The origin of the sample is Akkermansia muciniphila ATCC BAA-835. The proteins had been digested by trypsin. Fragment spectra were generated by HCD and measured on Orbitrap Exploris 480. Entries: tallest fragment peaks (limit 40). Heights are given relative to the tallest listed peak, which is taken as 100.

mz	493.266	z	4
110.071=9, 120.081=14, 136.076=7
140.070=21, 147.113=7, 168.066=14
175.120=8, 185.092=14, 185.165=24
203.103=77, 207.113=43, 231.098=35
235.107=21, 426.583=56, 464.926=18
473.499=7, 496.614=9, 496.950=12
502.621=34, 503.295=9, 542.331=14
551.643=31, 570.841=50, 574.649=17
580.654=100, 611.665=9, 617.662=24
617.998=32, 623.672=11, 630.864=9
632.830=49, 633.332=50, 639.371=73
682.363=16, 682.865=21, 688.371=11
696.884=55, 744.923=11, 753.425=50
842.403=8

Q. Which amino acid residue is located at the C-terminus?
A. Arginine [R].

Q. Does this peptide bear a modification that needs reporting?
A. None to report.

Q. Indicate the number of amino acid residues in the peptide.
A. 16 amino acid residues.

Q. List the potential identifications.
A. TESFLDHGHKVRFQLR
ID confidence: 99%

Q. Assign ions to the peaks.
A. 175.120 = y(1), 542.331 = y(8)^2, 570.841 = y(9)^2, 639.371 = y(10)^2, 426.583 = y(10)^3, 696.884 = y(11)^2, 464.926 = y(11)^3, 753.425 = y(12)^2, 502.621 = y(12)^3, 551.643 = y(13)^3, 580.654 = y(14)^3, 623.672 = y(15)^3, 231.098 = b(2), 630.864 = y(10)-17^2, 688.371 = y(11)-17^2, 203.103 = a(2), 207.113 = int. SF-28, 235.107 = int. SF, 110.071 = imm(H), 120.081 = imm(F)

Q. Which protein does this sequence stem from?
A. Translation initiation factor IF-3 (infC, B2UMJ5), residues 120 to 135.

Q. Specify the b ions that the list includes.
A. b2.

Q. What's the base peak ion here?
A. The peak at m/z 580.654 belongs to y(14)^3, i.e. the last 14 residues (SFLDHGHKVRFQLR), charge 3+.

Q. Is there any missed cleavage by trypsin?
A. The chain stayed uncut after K10 and R12, which makes 2.